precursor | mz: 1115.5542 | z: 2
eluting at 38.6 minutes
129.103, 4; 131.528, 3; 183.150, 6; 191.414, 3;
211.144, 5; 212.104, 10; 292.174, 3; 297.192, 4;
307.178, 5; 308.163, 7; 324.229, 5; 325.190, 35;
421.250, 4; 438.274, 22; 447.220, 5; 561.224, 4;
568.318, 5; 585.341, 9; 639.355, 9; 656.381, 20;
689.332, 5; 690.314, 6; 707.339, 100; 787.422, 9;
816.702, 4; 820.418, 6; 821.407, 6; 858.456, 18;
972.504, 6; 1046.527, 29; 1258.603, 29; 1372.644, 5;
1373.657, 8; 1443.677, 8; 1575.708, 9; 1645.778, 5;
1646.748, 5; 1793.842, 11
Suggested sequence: NPIIFAMANPDPEIPYNDAK
Probability correct: 0.99
Intensity explained: 89%; Bonds covered: 12 of 19; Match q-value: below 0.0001; Order taken from the database: N1-P2, P10-D11, P12-E13, P15-Y16, N17-K20
Fragment matches: 129.10 = y1-H2O+, 183.15 = int PI-CO, 211.14 = int PI, 212.10 = b2+, 297.19 = a3+, 307.18 = b3-H2O+, 308.16 = b3-NH3+, 324.23 = int PII, 325.19 = b3+, 421.25 = b4-NH3+, 438.27 = b4+, 447.22 = y4+, 568.32 = b5-NH3+, 585.34 = b5+, 639.36 = b6-NH3+, 656.38 = b6+, 689.33 = y6-H2O+, 690.31 = y6-NH3+, 707.34 = y6+, 787.42 = b7+, 820.42 = y7+, 858.46 = b8+, 972.50 = b9+, 1046.53 = y9+, 1258.60 = y11+, 1372.64 = y12+, 1373.66 = y12+ isotope, 1443.68 = y13+, 1645.78 = y15+

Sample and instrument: Experimental condition: material: cells; genotype: wild type; treatment: electron donor: methanol; dose: 20 mM; medium: sulfate basal medium with cobalt and vitamin B12; time: mid-exponential phase. Proteolysis was carried out with trypsin. Recorded with HCD fragmentation (instrument: Orbitrap Exploris 480).